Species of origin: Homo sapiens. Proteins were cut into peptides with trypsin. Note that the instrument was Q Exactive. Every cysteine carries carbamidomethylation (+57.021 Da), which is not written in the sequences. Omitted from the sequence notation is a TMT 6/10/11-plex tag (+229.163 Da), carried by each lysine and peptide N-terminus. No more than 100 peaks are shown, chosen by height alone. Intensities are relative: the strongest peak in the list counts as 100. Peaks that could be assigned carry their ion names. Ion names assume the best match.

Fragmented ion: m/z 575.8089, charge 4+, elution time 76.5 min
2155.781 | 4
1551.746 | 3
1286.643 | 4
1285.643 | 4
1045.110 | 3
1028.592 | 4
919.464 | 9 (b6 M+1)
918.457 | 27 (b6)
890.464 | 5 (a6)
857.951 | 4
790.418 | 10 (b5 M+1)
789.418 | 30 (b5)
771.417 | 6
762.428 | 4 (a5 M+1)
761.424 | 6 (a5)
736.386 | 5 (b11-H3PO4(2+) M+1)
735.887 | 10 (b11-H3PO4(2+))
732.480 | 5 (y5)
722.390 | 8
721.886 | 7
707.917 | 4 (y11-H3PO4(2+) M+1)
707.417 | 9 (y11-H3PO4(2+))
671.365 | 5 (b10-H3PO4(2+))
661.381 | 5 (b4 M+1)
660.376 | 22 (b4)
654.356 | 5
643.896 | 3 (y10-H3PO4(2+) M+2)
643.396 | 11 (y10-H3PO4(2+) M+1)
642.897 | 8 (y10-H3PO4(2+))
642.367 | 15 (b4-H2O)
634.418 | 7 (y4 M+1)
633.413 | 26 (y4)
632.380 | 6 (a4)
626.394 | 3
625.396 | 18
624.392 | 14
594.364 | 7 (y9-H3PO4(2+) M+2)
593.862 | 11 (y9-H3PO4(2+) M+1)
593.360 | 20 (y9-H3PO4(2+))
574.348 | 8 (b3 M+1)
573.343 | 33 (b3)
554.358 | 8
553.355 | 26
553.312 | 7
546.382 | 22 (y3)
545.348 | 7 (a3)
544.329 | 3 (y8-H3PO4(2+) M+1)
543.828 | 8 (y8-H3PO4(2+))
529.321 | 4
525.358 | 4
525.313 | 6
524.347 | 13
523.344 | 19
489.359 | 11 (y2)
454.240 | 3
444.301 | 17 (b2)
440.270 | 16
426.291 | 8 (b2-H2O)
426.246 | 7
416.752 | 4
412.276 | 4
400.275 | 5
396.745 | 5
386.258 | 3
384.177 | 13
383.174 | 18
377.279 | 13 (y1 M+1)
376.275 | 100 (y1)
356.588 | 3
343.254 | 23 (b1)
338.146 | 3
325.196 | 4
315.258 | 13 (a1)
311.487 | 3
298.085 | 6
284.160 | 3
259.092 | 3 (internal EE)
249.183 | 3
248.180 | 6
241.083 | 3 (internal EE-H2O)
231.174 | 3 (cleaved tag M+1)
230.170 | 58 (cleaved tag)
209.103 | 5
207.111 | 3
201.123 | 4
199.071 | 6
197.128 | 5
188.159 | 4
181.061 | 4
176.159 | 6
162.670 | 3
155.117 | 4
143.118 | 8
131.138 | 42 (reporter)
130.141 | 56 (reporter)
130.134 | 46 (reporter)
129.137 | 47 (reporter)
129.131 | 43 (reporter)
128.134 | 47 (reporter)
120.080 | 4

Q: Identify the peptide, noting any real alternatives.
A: ITESEEVVS(+79.97)REVSGIK (near certain)

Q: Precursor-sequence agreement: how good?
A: The theoretical m/z is 575.8092, which gives an error of -0.6 ppm.

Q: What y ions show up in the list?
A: y1, y2, y3, y4 and y5.